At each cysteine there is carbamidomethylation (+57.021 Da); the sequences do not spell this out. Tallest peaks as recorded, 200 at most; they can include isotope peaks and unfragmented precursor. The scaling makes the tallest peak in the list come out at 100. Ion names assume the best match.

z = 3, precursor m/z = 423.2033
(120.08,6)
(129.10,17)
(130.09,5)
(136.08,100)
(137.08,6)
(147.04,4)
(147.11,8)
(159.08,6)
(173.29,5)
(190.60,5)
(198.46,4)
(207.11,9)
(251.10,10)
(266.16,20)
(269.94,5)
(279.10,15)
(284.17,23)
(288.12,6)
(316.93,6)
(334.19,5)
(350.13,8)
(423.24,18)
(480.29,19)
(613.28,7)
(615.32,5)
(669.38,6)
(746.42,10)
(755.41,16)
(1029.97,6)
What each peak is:
- y1, 147.11
- y2, 284.17
- y4, 480.29
- y7, 755.41
- b2, 279.10
- b3, 350.13
- y1-H2O, 129.10
- y1-NH3, 130.09
- y2-H2O, 266.16
- a2, 251.10
- int PVH, 334.19
- Imm-Y, 136.08
- Imm-Y isotope, 137.08
Best hit: YDAYSSTPVHK, firm
Mods: none; Precursor mass error: +0.0 ppm; Matched intensity: 70%; Backbone bonds with an ion: 6 of 10; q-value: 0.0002; Species: Trichoplusia ni; Neutral mass: 1266.588 Da; Residues the ladder does not order: Y1-D2, S5-T7, P8-V9

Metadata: Organisms in this study: Spodoptera frugiperda and Trichoplusia ni. Recorded for this sample: strain: High Five; material: cells; extract: tryptic peptides, high pH reversed-phase prefractionated; method: MaxQuant Andromeda peak list, HCD FTMS. Proteolysis: trypsin. Charge deconvolution was applied to those fragments whose charge was readable.